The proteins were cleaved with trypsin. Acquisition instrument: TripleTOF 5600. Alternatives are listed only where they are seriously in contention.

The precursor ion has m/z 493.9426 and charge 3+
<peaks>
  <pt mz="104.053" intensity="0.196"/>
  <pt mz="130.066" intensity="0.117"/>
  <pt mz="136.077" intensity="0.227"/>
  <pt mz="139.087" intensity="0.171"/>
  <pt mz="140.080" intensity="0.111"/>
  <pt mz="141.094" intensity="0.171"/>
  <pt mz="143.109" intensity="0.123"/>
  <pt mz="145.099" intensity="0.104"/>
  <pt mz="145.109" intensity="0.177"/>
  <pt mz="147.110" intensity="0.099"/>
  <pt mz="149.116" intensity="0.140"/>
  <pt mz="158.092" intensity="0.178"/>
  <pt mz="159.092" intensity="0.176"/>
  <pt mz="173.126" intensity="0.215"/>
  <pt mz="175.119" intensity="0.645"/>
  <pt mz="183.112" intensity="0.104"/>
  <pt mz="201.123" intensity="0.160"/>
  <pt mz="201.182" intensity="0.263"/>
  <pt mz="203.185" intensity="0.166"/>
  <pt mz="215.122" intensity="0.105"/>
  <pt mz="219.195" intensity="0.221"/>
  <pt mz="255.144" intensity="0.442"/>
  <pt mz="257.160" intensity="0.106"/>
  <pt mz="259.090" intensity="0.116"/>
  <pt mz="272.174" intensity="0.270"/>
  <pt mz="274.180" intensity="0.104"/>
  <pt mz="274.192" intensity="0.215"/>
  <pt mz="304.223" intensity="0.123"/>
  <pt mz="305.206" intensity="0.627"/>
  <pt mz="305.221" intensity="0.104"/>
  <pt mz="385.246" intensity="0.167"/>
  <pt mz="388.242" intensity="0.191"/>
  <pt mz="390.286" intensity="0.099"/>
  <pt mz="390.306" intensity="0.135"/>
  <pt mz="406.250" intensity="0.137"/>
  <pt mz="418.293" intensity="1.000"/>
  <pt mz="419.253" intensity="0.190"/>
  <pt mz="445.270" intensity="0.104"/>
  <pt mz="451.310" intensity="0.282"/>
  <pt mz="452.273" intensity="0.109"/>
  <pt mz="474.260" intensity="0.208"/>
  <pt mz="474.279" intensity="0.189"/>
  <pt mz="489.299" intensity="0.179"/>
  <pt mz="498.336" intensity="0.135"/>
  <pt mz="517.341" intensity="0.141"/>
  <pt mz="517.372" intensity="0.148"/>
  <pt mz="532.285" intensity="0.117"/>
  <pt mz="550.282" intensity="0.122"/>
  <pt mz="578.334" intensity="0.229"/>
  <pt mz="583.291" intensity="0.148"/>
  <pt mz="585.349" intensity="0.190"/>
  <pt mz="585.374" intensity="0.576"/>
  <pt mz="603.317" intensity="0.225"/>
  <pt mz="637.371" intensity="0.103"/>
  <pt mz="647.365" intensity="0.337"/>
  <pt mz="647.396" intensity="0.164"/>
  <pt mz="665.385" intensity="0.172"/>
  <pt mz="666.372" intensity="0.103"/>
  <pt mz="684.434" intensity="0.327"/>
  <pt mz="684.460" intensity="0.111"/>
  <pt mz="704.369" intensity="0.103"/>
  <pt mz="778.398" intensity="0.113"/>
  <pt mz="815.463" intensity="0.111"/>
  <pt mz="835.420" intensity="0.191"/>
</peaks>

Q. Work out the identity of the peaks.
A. {"175.119": "y(1)", "274.192": "y(2)", "474.260": "y(4)", "603.317": "y(5)", "704.369": "y(6)", "835.420": "y(7)", "418.293": "b(1)", "517.372": "b(2)", "158.092": "y(1)-NH3", "257.160": "y(2)-NH3", "390.306": "a(1)", "104.053": "immonium M"}

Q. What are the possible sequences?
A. [iTRAQ8plex]-IVQMTEAEVR
Est. probability: 90%

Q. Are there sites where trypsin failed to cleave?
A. No missed cleavages.